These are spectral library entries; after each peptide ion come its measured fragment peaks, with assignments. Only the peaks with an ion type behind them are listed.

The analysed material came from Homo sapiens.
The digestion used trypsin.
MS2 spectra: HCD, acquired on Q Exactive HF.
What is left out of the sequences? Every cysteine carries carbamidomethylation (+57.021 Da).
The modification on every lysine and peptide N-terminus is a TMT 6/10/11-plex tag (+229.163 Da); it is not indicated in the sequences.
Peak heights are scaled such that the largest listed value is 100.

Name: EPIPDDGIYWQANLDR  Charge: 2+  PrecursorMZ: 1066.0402
1772.862=8.6[y15] 1562.724=12.1[y13] 1350.641=12.7[y11] 1235.618=28.8[y10]
953.479=9.6[b7] 902.448=7.3[y7] 896.456=6.4[b6] 569.349=12.8[b3]
541.355=19.0[a3] 456.265=26.8[b2] 359.213=53.2[b1] 331.218=43.7[a1]
328.114=6.4[int PDD] 230.170=100.0[intact tag] 175.119=34.2[y1] 159.092=6.5[immonium W]
158.092=9.9[y1-NH3] 136.076=20.7[immonium Y]
Estimated probability: 99%

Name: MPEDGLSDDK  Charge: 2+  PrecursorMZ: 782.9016
1204.589=14.3[y9] 1189.521=3.4[b9] 1107.538=2.2[y8] 1074.498=2.3[b8]
978.493=5.4[y7] 872.441=1.8[b6] 863.467=15.6[y6] 844.445=1.7[a6]
759.353=3.0[b5] 702.333=15.5[b4] 693.362=10.1[y4] 606.329=3.5[y3]
587.306=2.6[b3] 559.310=2.3[a3] 491.302=16.8[y2] 399.151=2.1[int PEDG]
376.275=28.9[y1] 361.210=24.7[b1] 342.129=4.3[int PED] 333.215=28.2[a1]
230.170=100.0[intact tag] 227.102=3.7[int PE] 199.108=3.6[int PE-CO]
Estimated probability: 99%